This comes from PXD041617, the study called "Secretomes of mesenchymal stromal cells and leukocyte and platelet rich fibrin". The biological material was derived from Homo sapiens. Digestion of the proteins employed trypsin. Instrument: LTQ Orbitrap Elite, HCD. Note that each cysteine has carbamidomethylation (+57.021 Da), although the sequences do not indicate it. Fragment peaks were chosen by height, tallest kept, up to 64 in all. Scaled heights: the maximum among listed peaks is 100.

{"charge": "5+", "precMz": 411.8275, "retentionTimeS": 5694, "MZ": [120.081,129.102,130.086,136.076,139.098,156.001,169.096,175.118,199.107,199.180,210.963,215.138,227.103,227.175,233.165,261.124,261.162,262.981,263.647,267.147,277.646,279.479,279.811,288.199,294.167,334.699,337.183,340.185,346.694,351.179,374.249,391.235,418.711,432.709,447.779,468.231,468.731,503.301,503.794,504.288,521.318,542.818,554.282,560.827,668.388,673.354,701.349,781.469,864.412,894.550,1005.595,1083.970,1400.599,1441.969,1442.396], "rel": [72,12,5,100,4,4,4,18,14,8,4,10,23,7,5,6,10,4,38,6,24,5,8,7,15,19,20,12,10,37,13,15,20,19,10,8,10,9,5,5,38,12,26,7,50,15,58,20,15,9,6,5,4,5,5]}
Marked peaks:
m/z 175.118: y1
m/z 374.249: y3
m/z 521.318: y4
m/z 261.162: y4++
m/z 668.388: y5
m/z 334.699: y5++
m/z 781.469: y6
m/z 391.235: y6++
m/z 894.550: y7
m/z 447.779: y7++
m/z 560.827: y9++
m/z 294.167: b2
m/z 554.282: b4
m/z 277.646: b4++
m/z 701.349: b5
m/z 351.179: b5++
m/z 864.412: b6
m/z 432.709: b6++
m/z 468.231: b7++
m/z 504.288: y4-NH3
m/z 503.301: y8-H2O++
m/z 673.354: a5
m/z 169.096: int AP
m/z 199.107: int PE-CO
m/z 199.180: int LL-CO
m/z 227.103: int PE
m/z 227.175: int LL
m/z 261.124: int PY
m/z 340.185: int PEL
m/z 120.081: F immonium
m/z 136.076: Y immonium
Assignment: RHPYFYAPELLFFAKR (0.90)
Chemical formula: C102H143N25O21
Theoretical neutral mass: 2054.0890 Da
Error: +5.9 ppm
Explained intensity: 76%
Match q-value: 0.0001
Protein: Albumin (ALB, P02768)
Organism: Homo sapiens
Measured neutral mass: 2054.101 Da